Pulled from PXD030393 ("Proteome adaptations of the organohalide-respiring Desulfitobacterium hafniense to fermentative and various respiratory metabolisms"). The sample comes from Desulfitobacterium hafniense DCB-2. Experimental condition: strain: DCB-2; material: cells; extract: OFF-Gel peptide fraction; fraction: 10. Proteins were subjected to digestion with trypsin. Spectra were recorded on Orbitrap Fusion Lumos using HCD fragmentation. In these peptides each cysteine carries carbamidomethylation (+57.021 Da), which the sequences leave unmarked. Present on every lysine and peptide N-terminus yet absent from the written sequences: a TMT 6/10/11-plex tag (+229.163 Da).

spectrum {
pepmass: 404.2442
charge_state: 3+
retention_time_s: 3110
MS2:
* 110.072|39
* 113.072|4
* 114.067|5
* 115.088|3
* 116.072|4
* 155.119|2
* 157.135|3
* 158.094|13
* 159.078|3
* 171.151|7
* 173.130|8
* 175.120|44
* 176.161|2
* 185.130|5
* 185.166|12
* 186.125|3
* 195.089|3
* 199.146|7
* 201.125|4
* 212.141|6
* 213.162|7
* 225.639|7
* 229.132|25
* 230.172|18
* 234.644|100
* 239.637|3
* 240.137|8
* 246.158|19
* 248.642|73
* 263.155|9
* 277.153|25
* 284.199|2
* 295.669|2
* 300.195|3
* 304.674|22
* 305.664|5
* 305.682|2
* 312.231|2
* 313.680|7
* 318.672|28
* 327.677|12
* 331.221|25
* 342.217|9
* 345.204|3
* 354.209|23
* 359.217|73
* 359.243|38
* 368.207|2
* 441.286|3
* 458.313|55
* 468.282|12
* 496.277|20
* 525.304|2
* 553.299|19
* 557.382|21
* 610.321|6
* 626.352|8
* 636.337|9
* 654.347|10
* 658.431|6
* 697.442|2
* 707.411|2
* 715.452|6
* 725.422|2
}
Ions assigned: y1 +R = 175.120, y2 +A = 246.158, y3 +I = 359.243, y4 +V = 458.313, y5 +V = 557.382, y6 +T = 658.431, y7 +G = 715.452, b1 +E = 359.217, b2 +H = 496.277, b2(2+) = 248.642, b3 +G = 553.299, b3(2+) = 277.153, b4 +T = 654.347, b4(2+) = 327.677, y1-NH3 = 158.094, y2-NH3 = 229.132, y3-NH3 = 342.217, y4-NH3 = 441.286, y7-H2O = 697.442, b2-H2O(2+) = 239.637, b4-H2O = 636.337, b4-H2O(2+) = 318.672, b5-H2O(2+) = 368.207, a1 = 331.221, a2 = 468.282, a3 = 525.304, a4 = 626.352, int. IA-CO = 157.135, int. GT = 159.078, int. VV-CO = 171.151, int. TV-CO = 173.130, int. IA = 185.130, int. VI-CO = 185.166, int. HG = 195.089, int. VV = 199.146, int. TV = 201.125, int. VI = 213.162, int. VIA = 284.199, int. TVV = 300.195, int. VVI = 312.231, Imm-H = 110.072, cleaved tag = 230.172
Putative IDs:
1. EHGTVVIAR	99%
PTMs: only the fixed ones | Calculated mass: 1209.7033 Da | Error: +6.2 ppm | Matched intensity: 75% | Cleavages seen: 8 of 8 | Protein match: Bifunctional ligase/repressor BirA (birA, B8FZE4) | Residues: 104-112 | Taxon: Desulfitobacterium hafniense | Measured neutral mass: 1209.711 Da | Order not fixed by the main ion series: none